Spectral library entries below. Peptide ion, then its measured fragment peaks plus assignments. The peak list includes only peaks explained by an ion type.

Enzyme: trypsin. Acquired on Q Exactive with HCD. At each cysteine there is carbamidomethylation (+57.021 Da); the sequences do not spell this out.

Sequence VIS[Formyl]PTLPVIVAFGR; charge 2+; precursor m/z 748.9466
120.081 0.07 (F immonium), 175.119 0.09 (y1+), 185.165 0.45 (a2+), 213.160 0.17 (b2+), 232.140 0.06 (y2+), 328.188 0.07 (b3+),
429.763 0.07 (y8++), 450.246 0.05 (y4+), 549.321 0.05 (y5+), 585.359 0.09 (y11++), 662.397 0.05 (y6+), 858.520 1.00 (y8+),
971.611 0.07 (y9+), 1169.708 0.14 (y11+), 1284.733 0.36 (y12+)
Conf.: probable